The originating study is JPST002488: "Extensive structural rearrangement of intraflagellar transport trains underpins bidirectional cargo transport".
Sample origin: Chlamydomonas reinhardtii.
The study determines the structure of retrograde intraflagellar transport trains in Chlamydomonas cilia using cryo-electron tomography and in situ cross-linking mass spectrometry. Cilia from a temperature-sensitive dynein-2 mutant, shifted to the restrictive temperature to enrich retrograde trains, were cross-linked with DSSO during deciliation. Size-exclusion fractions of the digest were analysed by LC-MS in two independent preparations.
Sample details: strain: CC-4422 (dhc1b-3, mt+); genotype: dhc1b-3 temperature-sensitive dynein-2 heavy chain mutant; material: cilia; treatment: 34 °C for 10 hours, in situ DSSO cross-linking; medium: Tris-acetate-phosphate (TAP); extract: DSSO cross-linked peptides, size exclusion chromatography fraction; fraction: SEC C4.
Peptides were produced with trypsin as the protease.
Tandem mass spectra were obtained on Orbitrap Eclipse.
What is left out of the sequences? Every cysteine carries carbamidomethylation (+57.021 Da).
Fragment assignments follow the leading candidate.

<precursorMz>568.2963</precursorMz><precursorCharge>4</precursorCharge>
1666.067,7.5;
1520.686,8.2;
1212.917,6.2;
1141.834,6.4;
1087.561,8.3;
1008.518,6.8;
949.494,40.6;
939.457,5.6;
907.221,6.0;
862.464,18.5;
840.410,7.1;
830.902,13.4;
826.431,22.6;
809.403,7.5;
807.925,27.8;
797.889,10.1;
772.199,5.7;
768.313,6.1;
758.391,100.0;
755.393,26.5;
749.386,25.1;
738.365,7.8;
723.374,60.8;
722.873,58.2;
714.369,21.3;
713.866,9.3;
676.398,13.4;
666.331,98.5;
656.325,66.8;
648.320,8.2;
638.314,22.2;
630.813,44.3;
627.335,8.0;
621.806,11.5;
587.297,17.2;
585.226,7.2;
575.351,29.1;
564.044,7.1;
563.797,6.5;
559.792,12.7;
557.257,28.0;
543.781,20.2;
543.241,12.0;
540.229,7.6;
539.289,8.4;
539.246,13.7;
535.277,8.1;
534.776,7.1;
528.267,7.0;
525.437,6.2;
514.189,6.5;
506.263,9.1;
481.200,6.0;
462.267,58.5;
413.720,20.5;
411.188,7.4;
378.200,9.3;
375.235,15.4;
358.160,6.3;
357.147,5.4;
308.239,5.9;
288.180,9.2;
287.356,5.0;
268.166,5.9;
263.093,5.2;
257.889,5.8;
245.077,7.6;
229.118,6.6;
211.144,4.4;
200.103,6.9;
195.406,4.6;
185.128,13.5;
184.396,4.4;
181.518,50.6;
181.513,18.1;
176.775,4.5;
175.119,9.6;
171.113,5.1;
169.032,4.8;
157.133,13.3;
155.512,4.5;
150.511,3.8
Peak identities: {"y1": 175.119, "y3": 375.235, "y4": 462.267, "y5": 575.351, "y5++": 288.180, "y6": 676.398, "y8": 862.464, "y9": 949.494, "y10++": 543.781, "y11++": 587.297, "y12++": 630.813, "y13++": 666.331, "y14++": 722.873, "y15++": 758.391, "y16++": 807.925, "b2": 200.103, "b5": 557.257, "b6": 656.325, "b7": 755.393, "b8": 826.431, "b16++": 797.889, "y10-H2O++": 534.776, "y12-H2O++": 621.806, "y14-H2O++": 713.866, "y15-H2O++": 749.386, "b4-NH3": 411.188, "b5-H2O": 539.246, "b5-NH3": 540.229, "b6-H2O": 638.314, "b7-NH3": 738.365, "b8-NH3": 809.403, "b19-H2O++": 939.457, "precursor-H2O++++": 563.797, "precursor-NH3++++": 564.044, "int AL-CO": 157.133, "int VA": 171.113, "int AL": 185.128, "int LD": 229.118, "int DE": 245.077, "int LDE": 358.160, "y10-H2O++ iso1": 535.277, "y14++ iso1": 723.374}
Peptide: QALDEVVALASSHSDATLSSLR
ID confidence: confident, 99%
Other possibilities: none
Modifications: none
Molecular formula: C95H160N28O36
Calculated mass: 2269.1550 Da
Precursor error: +0.5 ppm
Matched intensity: 73%
Bond coverage: 16 of 21
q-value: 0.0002
Protein: Flagellar radial spoke protein 2 (RSP2, Q6UBQ3)
Location: 463-484
Observed mass: 2269.156 Da